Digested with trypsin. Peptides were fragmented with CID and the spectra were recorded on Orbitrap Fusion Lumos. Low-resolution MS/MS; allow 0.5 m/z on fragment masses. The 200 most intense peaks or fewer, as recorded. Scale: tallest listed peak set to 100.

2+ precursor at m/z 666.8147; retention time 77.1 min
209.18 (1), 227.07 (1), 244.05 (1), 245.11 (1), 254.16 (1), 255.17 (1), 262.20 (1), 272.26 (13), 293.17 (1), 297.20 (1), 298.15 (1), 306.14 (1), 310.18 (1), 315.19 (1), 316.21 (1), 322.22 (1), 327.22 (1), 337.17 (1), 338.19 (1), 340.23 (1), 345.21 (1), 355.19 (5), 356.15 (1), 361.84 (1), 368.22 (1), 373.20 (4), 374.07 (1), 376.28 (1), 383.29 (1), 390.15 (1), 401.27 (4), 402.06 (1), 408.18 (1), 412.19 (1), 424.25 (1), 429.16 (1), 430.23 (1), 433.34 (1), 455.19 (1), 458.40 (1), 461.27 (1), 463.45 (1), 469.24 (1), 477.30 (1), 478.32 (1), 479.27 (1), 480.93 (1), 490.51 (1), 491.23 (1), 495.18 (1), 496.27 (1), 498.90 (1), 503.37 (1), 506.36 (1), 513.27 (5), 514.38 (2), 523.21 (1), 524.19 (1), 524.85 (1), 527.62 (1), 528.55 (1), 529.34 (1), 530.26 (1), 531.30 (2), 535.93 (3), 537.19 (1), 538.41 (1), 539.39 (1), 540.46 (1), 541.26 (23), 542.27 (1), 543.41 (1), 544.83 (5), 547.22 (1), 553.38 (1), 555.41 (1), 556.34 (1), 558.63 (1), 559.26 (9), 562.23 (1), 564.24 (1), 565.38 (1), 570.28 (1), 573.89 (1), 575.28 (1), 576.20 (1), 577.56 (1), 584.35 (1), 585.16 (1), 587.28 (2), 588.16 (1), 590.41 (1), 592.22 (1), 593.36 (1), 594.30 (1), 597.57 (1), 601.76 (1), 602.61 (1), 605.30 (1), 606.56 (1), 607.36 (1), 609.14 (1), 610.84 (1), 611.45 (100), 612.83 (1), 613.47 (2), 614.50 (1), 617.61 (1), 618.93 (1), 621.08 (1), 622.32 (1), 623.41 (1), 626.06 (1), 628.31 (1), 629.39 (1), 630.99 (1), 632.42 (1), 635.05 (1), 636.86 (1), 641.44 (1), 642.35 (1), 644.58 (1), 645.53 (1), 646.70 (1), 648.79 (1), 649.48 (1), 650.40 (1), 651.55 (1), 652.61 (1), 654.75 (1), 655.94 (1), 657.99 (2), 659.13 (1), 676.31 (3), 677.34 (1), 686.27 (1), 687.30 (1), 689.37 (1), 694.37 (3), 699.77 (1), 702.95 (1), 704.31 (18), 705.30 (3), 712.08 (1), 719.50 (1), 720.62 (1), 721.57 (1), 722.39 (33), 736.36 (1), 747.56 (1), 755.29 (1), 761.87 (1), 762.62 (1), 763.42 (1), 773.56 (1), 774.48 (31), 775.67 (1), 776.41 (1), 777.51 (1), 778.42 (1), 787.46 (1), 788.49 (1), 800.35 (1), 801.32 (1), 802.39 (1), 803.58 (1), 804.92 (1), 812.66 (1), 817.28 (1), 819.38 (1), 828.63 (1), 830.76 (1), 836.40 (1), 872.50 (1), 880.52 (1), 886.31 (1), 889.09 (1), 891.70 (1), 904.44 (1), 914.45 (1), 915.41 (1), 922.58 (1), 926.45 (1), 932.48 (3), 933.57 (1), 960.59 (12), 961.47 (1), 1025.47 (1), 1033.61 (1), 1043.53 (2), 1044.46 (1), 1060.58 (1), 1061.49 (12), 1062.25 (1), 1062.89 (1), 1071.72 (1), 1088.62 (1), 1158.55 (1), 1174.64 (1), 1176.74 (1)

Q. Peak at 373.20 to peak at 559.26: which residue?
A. Gap: 186.06 | Match: tryptophan (W) | Residue mass: 186.08

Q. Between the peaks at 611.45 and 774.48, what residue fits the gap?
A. The peaks are 163.03 apart, matching tyrosine (Y) with residue mass 163.06.

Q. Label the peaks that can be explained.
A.
y2	272.26
y3	401.27
y5	611.45
y6	774.48
y7	960.59
y8²⁺	544.83
b3	373.20
b4	559.26
b5	722.39
b7	932.48
b8	1061.49
y8-H2O²⁺	535.93
b3-H2O	355.19
b4-H2O	541.26
b5-H2O	704.31
b8-H2O	1043.53
a4	531.30
a5	694.37
b3+i	374.07
y6+i	775.67
b7+i	933.57
y7+i	961.47
b8-H2O+i	1044.46

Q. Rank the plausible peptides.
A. {"EDQWYPLEPR": "confident, 99%"}